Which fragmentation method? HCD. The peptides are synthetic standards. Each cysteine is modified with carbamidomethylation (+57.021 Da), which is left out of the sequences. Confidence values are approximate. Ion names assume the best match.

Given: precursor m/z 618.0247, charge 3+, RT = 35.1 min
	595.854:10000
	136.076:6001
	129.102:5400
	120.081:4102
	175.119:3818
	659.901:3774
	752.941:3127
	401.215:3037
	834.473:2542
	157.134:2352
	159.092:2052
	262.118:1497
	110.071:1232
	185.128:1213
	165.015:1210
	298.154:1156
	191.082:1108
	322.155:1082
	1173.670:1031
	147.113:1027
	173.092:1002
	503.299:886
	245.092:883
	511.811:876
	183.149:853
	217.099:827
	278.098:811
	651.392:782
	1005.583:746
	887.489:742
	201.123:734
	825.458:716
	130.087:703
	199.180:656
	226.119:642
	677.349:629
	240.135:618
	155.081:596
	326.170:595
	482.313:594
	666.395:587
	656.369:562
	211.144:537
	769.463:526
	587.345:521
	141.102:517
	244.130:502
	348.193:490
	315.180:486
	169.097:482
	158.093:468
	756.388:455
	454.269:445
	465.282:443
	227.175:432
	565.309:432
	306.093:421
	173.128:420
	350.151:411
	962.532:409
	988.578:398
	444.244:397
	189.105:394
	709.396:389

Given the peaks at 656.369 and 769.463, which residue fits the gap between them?
It works out to 113.094, which fits leucine or isoleucine (L/I) (residue mass 113.084).

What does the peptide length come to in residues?
16 residues long.

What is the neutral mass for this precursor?
Neutral mass: 1851.052 Da; formula: (m/z − 1.00728) × 3.

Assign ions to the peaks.
y11++ 595.854
imm(Y) 136.076
y1 175.119
y12++ 659.901
y13++ 752.941
y14++ 834.473
a2 157.134
imm(W) 159.092
b2 185.128
internal YW-CO 322.155
y11-NH3 1173.670
y9-NH3++ 503.299
y9++ 511.811
internal PL-CO 183.149
y12-NH3++ 651.392
y9-NH3 1005.583
internal LS 201.123
y14-H2O++ 825.458
y4 482.313
y6 656.369
internal PL 211.144
y7 769.463
y11-NH3++ 587.345
internal PA-CO 141.102
b3 348.193
internal WK 315.180
internal PA 169.097
y1-NH3 158.093
y4-NH3 465.282
internal LS-CO 173.128
internal YW 350.151

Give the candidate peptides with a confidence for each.
1. ALYWKPAPRLSSPPLR [0.99]